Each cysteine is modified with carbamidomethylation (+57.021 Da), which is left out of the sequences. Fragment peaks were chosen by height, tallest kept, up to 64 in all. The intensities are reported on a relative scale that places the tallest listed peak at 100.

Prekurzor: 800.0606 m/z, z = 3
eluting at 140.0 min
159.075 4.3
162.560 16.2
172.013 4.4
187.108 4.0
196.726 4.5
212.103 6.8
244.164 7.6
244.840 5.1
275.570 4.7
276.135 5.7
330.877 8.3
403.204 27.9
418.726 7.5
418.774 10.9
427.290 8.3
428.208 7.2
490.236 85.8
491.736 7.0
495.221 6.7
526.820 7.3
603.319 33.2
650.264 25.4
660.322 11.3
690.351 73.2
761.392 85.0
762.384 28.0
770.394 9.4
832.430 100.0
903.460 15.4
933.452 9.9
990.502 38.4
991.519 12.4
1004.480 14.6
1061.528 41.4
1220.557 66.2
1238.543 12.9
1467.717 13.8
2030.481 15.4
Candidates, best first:
  KSWDSLSEAFSVASAAASLSNNR 90%
Modifications: none
Theoretical neutral mass: 2397.1561 Da
Share of listed intensity explained: 71%
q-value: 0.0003
Residues the ladder does not order: K1-A9, F10-V12, N21-R23
Peak labels: 832.430 (y8), 490.236 (y4), 761.392 (y7), 690.351 (y6), 1220.557 (b11-H2O), 1061.528 (y11), 990.502 (y10), 603.319 (y5), 403.204 (y3), 903.460 (y9), 1004.480 (b9), 660.322 (b12-H2O 2+), 159.075 (AS internal), 187.108 (SV internal)

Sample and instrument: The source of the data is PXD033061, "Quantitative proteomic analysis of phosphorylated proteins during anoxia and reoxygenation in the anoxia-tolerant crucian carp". Species of origin: Carassius carassius. The study asks how protein phosphorylation in the brain and liver of the anoxia-tolerant crucian carp changes during anoxia and reoxygenation. Fish were kept 5 days in normoxia, 5 days in anoxia, or 5 days in anoxia followed by 1 day of reoxygenation, and phosphopeptides were quantified label-free. This deposit holds only brain runs. Sample conditions: material: brain; extract: phosphopeptides (TiO2 enrichment). enzyme=trypsin. The instrument in this experiment was Q Exactive.